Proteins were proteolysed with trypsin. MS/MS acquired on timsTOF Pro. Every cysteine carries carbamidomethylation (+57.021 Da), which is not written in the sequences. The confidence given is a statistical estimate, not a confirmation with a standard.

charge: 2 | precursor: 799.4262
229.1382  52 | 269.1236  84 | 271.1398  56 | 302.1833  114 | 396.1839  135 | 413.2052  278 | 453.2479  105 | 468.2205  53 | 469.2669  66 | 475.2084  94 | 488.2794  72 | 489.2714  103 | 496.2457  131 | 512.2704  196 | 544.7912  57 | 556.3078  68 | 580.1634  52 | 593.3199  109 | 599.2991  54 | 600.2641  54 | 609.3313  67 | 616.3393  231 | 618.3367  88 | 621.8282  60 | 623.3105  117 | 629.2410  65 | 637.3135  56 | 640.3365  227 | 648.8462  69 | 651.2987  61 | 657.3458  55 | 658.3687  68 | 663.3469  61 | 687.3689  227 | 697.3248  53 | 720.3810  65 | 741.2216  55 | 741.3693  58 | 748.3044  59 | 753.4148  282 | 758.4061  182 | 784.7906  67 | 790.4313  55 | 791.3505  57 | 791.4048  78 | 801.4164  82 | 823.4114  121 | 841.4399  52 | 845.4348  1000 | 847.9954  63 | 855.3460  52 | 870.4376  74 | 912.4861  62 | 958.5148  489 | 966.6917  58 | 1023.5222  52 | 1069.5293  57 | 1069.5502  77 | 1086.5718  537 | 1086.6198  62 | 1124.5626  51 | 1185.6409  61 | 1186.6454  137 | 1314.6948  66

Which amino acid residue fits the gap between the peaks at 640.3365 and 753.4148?
gap=113.0783; residue=leucine or isoleucine (L/I); residue mass=113.0841

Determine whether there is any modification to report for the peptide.
None.

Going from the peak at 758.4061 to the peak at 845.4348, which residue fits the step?
gap=87.0287; residue=serine (S); residue mass=87.0320

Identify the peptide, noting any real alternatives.
GNLQVQISAAQNQVK
Est. probability: 99%

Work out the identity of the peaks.
488.2794,y4
616.3393,y5
687.3689,y6
758.4061,y7
845.4348,y8
958.5148,y9
1086.5718,y10
1185.6409,y11
593.3199,y11^2+
657.3458,y12^2+
413.2052,b4
512.2704,b5
640.3365,b6
753.4148,b7
599.2991,y5-17
741.3693,y7-17
1069.5502,y10-17
648.8462,y12-17^2+
396.1839,b4-17
623.3105,b6-17
823.4114,b8-17
790.4313,p-18^2+
469.2669,int. LQVQ

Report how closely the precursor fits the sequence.
The m/z calculates to 799.4365, so the error is -12.8 ppm.

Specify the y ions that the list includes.
y4, y5, y6, y7, y8, y9, y10, y11 and y12.